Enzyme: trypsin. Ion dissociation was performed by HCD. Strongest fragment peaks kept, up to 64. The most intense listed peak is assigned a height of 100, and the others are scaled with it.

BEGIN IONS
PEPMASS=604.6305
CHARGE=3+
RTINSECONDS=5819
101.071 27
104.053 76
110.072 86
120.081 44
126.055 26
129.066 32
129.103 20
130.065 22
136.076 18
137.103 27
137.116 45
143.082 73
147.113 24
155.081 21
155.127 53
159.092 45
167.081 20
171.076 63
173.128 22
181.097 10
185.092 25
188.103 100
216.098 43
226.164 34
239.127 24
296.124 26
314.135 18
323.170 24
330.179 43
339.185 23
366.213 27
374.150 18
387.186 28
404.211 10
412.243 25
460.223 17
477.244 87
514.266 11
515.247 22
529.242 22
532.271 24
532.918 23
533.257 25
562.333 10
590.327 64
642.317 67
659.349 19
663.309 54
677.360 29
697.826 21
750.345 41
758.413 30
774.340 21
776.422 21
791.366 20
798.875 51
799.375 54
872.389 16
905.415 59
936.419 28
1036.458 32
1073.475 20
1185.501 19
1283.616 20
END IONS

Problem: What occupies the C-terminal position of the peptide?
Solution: K, that is, lysine.

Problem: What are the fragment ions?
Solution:
101.071 → immonium Q
104.053 → immonium M
129.103 → y1-H2O+
147.113 → y1+
155.081 → b2+
323.170 → int PPQ
374.150 → int MNQ
387.186 → y3-NH3+
404.211 → y3+
460.223 → b5-NH3+
477.244 → b5+
514.266 → y4-H2O+
515.247 → y4-NH3+
532.271 → y4+
562.333 → a6+
590.327 → b6+
659.349 → b7-H2O+
663.309 → y5+
677.360 → b7+
758.413 → b8-H2O+
774.340 → y6-NH3+
776.422 → b8+
791.366 → y6+
905.415 → y7+
1036.458 → y8+

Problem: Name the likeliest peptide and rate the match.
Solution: PGPPQLSVMNQMQQEK [0.99]